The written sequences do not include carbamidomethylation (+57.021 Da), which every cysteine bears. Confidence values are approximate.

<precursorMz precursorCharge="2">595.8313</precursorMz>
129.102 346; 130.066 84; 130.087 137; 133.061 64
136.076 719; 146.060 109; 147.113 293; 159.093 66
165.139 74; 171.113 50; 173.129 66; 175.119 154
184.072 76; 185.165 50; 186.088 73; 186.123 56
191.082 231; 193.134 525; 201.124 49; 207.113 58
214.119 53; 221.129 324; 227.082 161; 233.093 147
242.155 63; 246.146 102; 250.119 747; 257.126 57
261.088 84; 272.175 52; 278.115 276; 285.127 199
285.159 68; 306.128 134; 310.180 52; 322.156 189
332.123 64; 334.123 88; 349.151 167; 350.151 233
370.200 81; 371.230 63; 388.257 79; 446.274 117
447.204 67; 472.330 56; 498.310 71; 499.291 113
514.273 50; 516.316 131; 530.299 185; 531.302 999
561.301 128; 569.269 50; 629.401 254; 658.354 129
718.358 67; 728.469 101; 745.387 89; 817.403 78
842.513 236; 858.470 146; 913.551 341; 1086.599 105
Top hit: NYANVIQQLK
Match confidence: 99%
Modified residues: none | Formula: C53H87N15O16 | Theoretical neutral mass: 1189.6455 Da | Mass error: +2.1 ppm | Intensity explained: 43% | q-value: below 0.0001 | Observed mass: 1189.648 Da | Order not shown by the fragments: N1-Y2, Q8-L9
Annotated peaks:
* 147.113 = y1
* 388.257 = y3
* 516.316 = y4
* 629.401 = y5
* 728.469 = y6
* 842.513 = y7
* 913.551 = y8
* 278.115 = b2
* 349.151 = b3
* 129.102 = y1-18
* 130.087 = y1-17
* 371.230 = y3-17
* 499.291 = y4-17
* 530.299 = y9-17^2
* 261.088 = b2-17
* 332.123 = b3-17
* 250.119 = a2
* 285.159 = int. ANV
* 136.076 = imm. Y

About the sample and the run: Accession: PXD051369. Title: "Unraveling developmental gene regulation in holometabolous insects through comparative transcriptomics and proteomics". Sample origin: Bombyx mori. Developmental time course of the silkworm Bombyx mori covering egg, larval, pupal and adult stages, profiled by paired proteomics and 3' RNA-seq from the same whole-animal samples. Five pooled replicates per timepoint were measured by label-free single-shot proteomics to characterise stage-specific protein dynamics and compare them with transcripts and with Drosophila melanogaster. The sample: material: whole animal; time: pupa, day 3 post-pupation; stage: pupa. The sample was digested using trypsin. MS2 spectra: HCD, acquired on Orbitrap Exploris 480.